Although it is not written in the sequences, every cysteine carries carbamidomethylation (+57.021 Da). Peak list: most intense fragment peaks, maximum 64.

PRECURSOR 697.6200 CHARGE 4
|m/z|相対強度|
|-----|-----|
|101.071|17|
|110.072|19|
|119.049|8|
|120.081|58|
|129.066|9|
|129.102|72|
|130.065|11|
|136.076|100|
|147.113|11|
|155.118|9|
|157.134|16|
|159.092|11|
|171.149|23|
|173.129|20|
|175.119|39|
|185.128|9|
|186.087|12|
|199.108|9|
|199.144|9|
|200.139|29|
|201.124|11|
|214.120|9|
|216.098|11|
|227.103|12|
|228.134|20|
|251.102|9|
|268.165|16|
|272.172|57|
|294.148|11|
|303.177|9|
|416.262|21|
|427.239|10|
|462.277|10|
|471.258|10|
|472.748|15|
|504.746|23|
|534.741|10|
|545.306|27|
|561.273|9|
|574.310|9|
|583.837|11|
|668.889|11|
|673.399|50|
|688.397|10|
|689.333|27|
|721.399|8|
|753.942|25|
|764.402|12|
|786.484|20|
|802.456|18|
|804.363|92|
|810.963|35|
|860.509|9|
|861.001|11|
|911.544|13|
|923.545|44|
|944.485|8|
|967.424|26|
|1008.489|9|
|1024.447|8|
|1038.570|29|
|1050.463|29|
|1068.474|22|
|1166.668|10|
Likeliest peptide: GRVNFDDYTVNLGGLKDHIKEIQR - 0.99
Molecular formula: C122H195N37O38
Calculated monoisotopic mass: 2786.4464 Da
Precursor error: +1.6 ppm
Matched intensity: 66%
Source protein: Glutamine--fructose-6-phosphate aminotransferase [isomerizing] 1 (GFPT1, Q06210)
Protein positions: 360-383
Organism: Homo sapiens
Neutral mass: 2786.451 Da
Residues whose order the peaks leave open: G1-N4, L12-G13, G14-L15
Assigned peaks:
175.119 y1
303.177 y2
416.262 y3
545.306 y4
673.399 y5
786.484 y6
923.545 y7
462.277 y7++
1038.570 y8
1166.668 y9
583.837 y9++
668.889 y11++
753.942 y13++
810.963 y14++
427.239 b4
574.310 b5
689.333 b6
804.363 b7
967.424 b8
1068.474 b9
534.741 b9++
688.397 y12-H2O++
802.456 y14-NH3++
1050.463 b9-H2O
173.129 internal-TV-CO
200.139 internal-NL-CO
201.124 internal-TV
214.120 internal-VN
228.134 internal-NL
101.071 imm Q
110.072 imm H
120.081 imm F
136.076 imm Y

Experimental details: Species sampled: Homo sapiens. Recorded for this sample: material: primary fibroblasts; treatment: interleukin 1-beta; extract: cytoplasmic fraction; method: Q Exactive, data-dependent, label-free. Enzyme: trypsin. Ions fragmented via HCD.